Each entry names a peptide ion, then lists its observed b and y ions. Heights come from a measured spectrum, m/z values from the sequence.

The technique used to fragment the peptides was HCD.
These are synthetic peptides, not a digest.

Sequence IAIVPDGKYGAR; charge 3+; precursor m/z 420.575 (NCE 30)
    (175.119, 3) (y1)
    (185.128, 38) (b2)
    (298.213, 4) (b3)
    (303.178, 5) (y3)
    (326.182, 10) (y6²⁺)
    (383.696, 7) (y7²⁺)
    (397.281, 1) (b4)
    (432.222, 100) (y8²⁺)
    (466.241, 14) (y4)
    (481.756, 18) (y9²⁺)
    (538.298, 1) (y10²⁺)
    (573.817, 3) (y11²⁺)
    (594.336, 1) (y5)
    (651.357, 26) (y6)
    (766.384, 17) (y7)
    (863.437, 67) (y8)
    (962.505, 4) (y9)

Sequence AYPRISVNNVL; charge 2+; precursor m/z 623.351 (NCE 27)
    (132.102, 5) (y1)
    (231.170, 11) (y2)
    (235.108, 23) (b2)
    (345.213, 1) (y3)
    (451.248, 8) (b8²⁺)
    (459.256, 2) (y4)
    (488.262, 3) (b4)
    (506.301, 7) (y9²⁺)
    (508.270, 66) (b9²⁺)
    (557.804, 33) (b10²⁺)
    (601.346, 4) (b5)
    (688.378, 6) (b6)
    (787.446, 17) (b7)
    (901.489, 32) (b8)
    (914.542, 1) (y8)
    (1011.595, 27) (y9)
    (1015.532, 100) (b9)
    (1114.600, 8) (b10)

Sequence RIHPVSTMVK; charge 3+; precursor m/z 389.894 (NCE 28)
    (147.113, 80) (y1)
    (204.129, 8) (b3²⁺)
    (246.181, 10) (y2)
    (252.656, 6) (b4²⁺)
    (270.192, 10) (b2)
    (302.190, 6) (b5²⁺)
    (332.689, 15) (y6²⁺)
    (345.706, 9) (b6²⁺)
    (377.222, 8) (y3)
    (381.215, 41) (y7²⁺)
    (396.230, 28) (b7²⁺)
    (407.251, 100) (b3)
    (449.744, 6) (y8²⁺)
    (565.301, 54) (y5)
    (603.373, 9) (b5)
    (664.370, 35) (y6)
    (761.423, 16) (y7)
    (791.452, 16) (b7)
    (922.493, 13) (b8)

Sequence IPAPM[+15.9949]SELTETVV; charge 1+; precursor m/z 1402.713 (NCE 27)
    (526.269, 21) (b5)
    (613.301, 18) (b6)
    (742.344, 93) (b7)
    (855.428, 83) (b8)
    (956.476, 44) (b9)
    (1085.518, 100) (b10)
    (1121.539, 87) (y10)
    (1186.566, 63) (b11)
    (1192.577, 24) (y11)
    (1285.634, 84) (b12)
    (1289.629, 37) (y12)